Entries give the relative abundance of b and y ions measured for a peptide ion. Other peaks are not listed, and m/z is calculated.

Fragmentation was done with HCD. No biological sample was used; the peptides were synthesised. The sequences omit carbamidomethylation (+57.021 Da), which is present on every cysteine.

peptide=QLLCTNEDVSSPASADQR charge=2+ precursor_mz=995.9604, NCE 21
175.119	67	y1+
242.150	133	b2+
303.178	266	y2+
355.234	200	b3+
418.204	200	y3+
489.242	133	y4+
515.265	67	b4+
576.274	200	y5+
744.363	999	y7+
818.847	200	y15++
831.396	466	y8+
859.398	67	b7+
875.389	266	y16++
918.428	799	y9+
974.425	133	b8+
1017.496	200	y10+
1073.493	266	b9+
1132.523	266	y11+
1160.525	133	b10+
1247.557	200	b11+
1261.566	133	y12+
1375.608	200	y13+
1476.656	200	y14+
1636.687	200	y15+
1688.743	67	b16+
1749.771	67	y16+

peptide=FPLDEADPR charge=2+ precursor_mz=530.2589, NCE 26
175.119	20	y1+
245.128	50	b2+
272.172	999	y2+
358.213	30	b3+
456.725	100	y8++
458.236	20	y4+
473.239	40	b4+
587.278	20	y5+
602.282	30	b5+
673.319	20	b6+
702.305	60	y6+
788.346	519	b7+
815.389	90	y7+
912.442	20	y8+

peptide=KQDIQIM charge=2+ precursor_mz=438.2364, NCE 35
150.058	999	y1+
257.161	90	b2+
263.142	300	y2+
307.169	50	b5++
372.188	180	b3+
485.272	380	b4+
613.330	430	b5+
726.414	110	b6+

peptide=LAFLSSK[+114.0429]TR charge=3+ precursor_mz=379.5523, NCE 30
175.119	210	y1+
185.128	250	b2+
276.167	160	y2+
303.172	50	y4++
332.197	80	b3+
346.688	40	y5++
403.230	80	y6++
518.305	100	y3+
605.337	290	y4+
692.369	999	y5+
805.453	330	y6+

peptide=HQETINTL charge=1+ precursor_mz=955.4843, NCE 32
266.125	999	b2+
347.193	40	y3+
395.167	390	b3+
496.215	529	b4+
609.299	400	b5+
690.367	30	y6+
723.342	350	b6+
824.390	140	b7+

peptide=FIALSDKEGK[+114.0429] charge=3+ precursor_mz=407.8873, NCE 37
131.081	10	y1++
261.156	999	y1+
318.177	330	y2+
332.197	100	b3+
447.220	110	y3+
575.315	190	y4+
647.340	20	b6+
690.342	110	y5+
777.374	450	y6+
890.458	30	y7+
904.477	70	b8+
961.495	20	y8+

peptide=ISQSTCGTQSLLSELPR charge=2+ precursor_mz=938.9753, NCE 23
175.119	40	y1+
201.123	10	b2+
272.172	999	y2+
329.182	60	b3+
385.256	539	y3+
416.214	120	b4+
514.298	200	y4+
517.262	90	b5+
601.330	799	y5+
677.292	110	b6+
680.848	10	y12++
714.414	450	y6+
731.372	50	y13++
734.314	50	b7+
774.888	100	y14++
827.499	150	y7+
835.361	70	b8+
838.917	470	y15++
882.433	230	y16++
914.531	440	y8+
963.420	140	b9+
1042.589	260	y9+
1050.452	70	b10+
1143.637	130	y10+
1163.536	140	b11+
1200.658	420	y11+
1276.620	240	b12+
1360.689	390	y12+
1363.652	30	b13+
1461.737	170	y13+
1492.695	120	b14+
1548.769	200	y14+
1605.779	160	b15+

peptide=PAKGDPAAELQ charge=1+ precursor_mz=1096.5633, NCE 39
147.076	320	y1+
169.097	919	b2+
260.160	260	y2+
297.192	360	b3+
354.214	260	b4+
460.240	20	y4+
469.241	999	b5+
566.293	50	b6+
628.330	140	y6+
637.330	90	b7+
708.367	110	b8+
837.410	110	b9+
928.473	20	y9+
950.494	30	b10+

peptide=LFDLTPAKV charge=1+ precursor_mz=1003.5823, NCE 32
246.181	270	y2+
261.160	60	b2+
317.218	70	y3+
376.187	380	b3+
414.271	999	y4+
489.271	40	b4+
515.319	150	y5+
590.318	80	b5+
628.403	40	y6+
687.371	20	b6+
743.430	40	y7+

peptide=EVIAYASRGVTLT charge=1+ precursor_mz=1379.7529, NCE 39
229.118	999	b2+
233.150	20	y2+
342.202	769	b3+
413.239	669	b4+
576.303	170	b5+
646.388	50	y6+
647.340	80	b6+
733.420	40	y7+
804.457	40	y8+
890.473	170	b8+
947.495	60	b9+
967.521	30	y9+
1038.558	40	y10+
1046.563	20	b10+
1147.611	50	b11+
1151.642	20	y11+
1250.710	40	y12+
1260.695	100	b12+

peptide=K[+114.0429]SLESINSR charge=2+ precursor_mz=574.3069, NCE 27
175.119	30	y1+
262.151	70	y2+
330.177	280	b2+
376.194	190	y3+
443.261	250	b3+
489.278	130	y4+
572.304	200	b4+
576.310	579	y5+
659.336	50	b5+
705.353	649	y6+
772.420	70	b6+
818.437	999	y7+
886.463	30	b7+
905.469	599	y8+

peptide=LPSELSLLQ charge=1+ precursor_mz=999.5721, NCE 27
147.076	50	y1+
211.144	40	b2+
260.160	90	y2+
298.176	30	b3+
373.245	20	y3+
427.219	809	b4+
460.277	50	y4+
540.303	410	b5+
573.361	60	y5+
627.335	599	b6+
702.403	30	y6+
740.419	999	b7+
789.435	20	y7+
853.503	569	b8+
886.488	100	y8+